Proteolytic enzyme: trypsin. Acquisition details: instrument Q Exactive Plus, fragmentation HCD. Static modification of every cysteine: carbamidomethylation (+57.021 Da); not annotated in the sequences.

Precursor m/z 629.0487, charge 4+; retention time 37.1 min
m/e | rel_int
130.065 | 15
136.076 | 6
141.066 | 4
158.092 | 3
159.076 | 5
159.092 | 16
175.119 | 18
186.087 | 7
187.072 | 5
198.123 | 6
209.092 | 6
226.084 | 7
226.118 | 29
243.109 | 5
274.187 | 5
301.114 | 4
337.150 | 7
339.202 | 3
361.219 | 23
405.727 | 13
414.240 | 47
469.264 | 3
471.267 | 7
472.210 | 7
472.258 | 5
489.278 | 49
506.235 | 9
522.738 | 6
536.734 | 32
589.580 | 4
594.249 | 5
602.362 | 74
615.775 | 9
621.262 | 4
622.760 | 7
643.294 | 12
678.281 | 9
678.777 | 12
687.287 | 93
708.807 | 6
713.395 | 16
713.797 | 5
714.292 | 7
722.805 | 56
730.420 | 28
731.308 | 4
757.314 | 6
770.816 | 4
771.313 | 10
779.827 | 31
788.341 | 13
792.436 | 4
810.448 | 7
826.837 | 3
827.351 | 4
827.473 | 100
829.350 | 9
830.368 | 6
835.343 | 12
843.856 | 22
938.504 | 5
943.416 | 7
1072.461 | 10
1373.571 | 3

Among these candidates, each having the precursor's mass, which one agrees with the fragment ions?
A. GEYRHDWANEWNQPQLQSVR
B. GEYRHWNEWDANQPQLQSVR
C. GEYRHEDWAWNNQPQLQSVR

The peptide is GEYRHWNEWDANQPQLQSVR (B).

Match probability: 99%
Matched peaks: [(136.076, "immonium Y"), (158.092, "y1-NH3+"), (159.076, "a2+"), (159.092, "immonium W"), (175.119, "y1+"), (186.087, "internal-AN"), (187.072, "b2+"), (198.123, "internal-QP-CO"), (226.118, "internal-QP"), (243.109, "internal-NQ"), (274.187, "y2+"), (301.114, "internal-DAN"), (339.202, "internal-PQL"), (361.219, "y3+"), (405.727, "y7-NH3++"), (414.240, "y7++"), (469.264, "y8-H2O++"), (471.267, "y4-H2O+"), (472.210, "b7++"), (489.278, "y4+"), (506.235, "b4+"), (536.734, "b8++"), (602.362, "y5+"), (621.262, "b9-NH3++"), (643.294, "b5+"), (678.281, "b10-H2O++"), (678.777, "b10-NH3++"), (687.287, "b10++"), (713.395, "y6-NH3+"), (713.797, "b11-H2O++"), (714.292, "b11-NH3++"), (722.805, "b11++"), (730.420, "y6+"), (770.816, "b12-H2O++"), (771.313, "b12-NH3++"), (779.827, "b12++"), (810.448, "y7-NH3+"), (827.473, "y7+"), (835.343, "b13-NH3++"), (843.856, "b13++"), (938.504, "y8-NH3+"), (943.416, "b7+"), (1072.461, "b8+"), (1373.571, "b10+")]